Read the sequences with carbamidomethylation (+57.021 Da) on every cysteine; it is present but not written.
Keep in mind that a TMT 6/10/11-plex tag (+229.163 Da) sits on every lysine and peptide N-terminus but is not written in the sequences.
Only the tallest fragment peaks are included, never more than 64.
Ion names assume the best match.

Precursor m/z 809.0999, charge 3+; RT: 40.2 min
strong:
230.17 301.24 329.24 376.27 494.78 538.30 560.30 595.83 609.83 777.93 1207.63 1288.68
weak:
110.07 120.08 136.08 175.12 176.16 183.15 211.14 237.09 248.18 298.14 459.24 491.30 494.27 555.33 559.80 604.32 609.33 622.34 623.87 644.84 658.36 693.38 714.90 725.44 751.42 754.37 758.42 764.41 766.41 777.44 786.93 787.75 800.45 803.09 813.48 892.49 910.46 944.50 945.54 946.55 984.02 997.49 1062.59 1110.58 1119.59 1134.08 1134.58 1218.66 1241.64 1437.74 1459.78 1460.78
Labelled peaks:
* 136.08 = Imm-Y
* 175.12 = y1
* 183.15 = int PL-CO
* 211.14 = int PL
* 230.17 = tag ion
* 459.24 = b2
* 494.78 = b5 2+
* 538.30 = y4
* 560.30 = b6 2+
* 604.32 = y11 2+
* 609.83 = b7 2+
* 644.84 = y12-H2O 2+
* 658.36 = b8 2+
* 714.90 = b9 2+
* 754.37 = y6
* 758.42 = b10 2+
* 786.93 = b11 2+
* 803.09 = parent-H2O 3+
* 910.46 = y8
* 944.50 = b14 2+
* 984.02 = y16 2+
* 997.49 = y9
* 1110.58 = y10
* 1119.59 = b6
* 1207.63 = y11
* 1218.66 = b7
* 1437.74 = y13
Putative peptide: NDKGDMVPLSGVTDLSYR
ID confidence: tentative
Next best: NDKGDMVPLSGVTDISYR, tentative
The I/L forms fit the peaks equally well.
Measured neutral mass: 2424.278 Da

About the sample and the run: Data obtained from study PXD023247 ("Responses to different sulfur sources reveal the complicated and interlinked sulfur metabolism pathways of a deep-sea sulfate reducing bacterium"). The specimen is from Oceanidesulfovibrio marinus. Digestion: trypsin. The mass spectrometer used was Q Exactive Plus, with HCD as the fragmentation method.